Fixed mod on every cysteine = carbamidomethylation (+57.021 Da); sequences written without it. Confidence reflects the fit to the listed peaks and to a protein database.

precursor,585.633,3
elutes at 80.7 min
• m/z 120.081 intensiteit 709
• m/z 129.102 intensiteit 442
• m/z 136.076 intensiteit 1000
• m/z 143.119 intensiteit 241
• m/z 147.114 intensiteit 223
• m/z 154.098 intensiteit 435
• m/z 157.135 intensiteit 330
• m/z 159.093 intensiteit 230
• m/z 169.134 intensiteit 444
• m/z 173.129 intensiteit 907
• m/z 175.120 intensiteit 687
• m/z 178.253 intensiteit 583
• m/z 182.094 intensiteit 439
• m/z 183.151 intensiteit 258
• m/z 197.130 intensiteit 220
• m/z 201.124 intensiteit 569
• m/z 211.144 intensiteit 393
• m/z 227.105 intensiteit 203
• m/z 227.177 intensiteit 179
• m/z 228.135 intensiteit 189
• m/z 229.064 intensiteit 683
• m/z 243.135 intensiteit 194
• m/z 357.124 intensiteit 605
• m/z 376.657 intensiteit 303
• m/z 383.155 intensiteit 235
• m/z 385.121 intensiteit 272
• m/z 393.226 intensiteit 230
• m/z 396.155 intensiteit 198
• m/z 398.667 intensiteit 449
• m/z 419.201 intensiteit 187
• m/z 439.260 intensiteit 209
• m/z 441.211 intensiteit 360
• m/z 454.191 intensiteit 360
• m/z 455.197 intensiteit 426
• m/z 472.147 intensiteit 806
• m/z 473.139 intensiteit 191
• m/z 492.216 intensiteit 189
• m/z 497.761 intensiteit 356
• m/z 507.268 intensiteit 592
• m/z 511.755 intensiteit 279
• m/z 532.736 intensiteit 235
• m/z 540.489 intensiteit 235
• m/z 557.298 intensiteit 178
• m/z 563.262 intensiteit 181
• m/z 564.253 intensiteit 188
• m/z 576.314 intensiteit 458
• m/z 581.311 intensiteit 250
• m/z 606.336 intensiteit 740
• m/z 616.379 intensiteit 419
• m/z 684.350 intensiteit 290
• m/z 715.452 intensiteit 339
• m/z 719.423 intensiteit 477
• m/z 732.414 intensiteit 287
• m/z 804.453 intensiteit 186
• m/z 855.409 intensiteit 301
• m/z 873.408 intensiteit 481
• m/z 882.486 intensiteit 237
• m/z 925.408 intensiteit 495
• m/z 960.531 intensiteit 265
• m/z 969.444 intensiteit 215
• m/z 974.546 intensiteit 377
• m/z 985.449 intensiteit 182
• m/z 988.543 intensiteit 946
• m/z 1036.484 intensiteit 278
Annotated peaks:
  120.081 imm(F)
  136.076 imm(Y)
  175.120 y(1)
  393.226 y(3)
  507.268 y(4)
  606.336 y(5)
  719.423 y(6)
  855.409 b(8)-H2O
  873.408 b(8)
  882.486 y(7)
  1036.484 b(9)
Putative peptide: VHLYSDSAYLVNAFR
Probability: 90%
PTMs: none | Theoretical neutral mass: 1753.8788 Da | Bonds covered: 6 of 14 | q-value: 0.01 | Observed mass: 1753.877 Da | Order not fixed by the main ion series: V1-A8, A13-F14

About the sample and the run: The origin of the sample is Moorella thermoacetica ATCC 39073. Sample conditions: strain: ATCC 39073. Proteolytic enzyme: trypsin. Recorded with HCD fragmentation (instrument: Orbitrap Fusion Lumos).